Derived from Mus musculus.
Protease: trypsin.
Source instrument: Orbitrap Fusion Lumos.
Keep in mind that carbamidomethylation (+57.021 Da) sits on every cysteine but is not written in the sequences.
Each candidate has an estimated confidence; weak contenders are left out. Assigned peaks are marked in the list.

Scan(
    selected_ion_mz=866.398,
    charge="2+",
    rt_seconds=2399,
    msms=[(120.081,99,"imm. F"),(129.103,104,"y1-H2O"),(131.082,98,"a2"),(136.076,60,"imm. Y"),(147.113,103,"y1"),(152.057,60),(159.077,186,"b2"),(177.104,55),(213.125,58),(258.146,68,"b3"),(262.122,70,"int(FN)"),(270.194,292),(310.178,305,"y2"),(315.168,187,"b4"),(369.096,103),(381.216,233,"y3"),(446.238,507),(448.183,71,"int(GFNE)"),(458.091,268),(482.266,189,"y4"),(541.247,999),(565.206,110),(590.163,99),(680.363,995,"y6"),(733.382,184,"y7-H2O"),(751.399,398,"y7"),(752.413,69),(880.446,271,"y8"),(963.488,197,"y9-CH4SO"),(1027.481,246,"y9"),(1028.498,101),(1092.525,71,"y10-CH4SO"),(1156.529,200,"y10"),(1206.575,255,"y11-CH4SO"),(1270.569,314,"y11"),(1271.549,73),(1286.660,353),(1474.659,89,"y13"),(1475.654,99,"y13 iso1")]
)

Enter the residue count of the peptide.
Length: 16 residues.

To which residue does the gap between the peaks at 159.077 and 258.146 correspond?
The spacing of 99.069 matches valine (V), whose residue mass is 99.068.

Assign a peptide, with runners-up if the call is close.
SAVGFNEM[+15.9949]EAPTTAYK, 0.99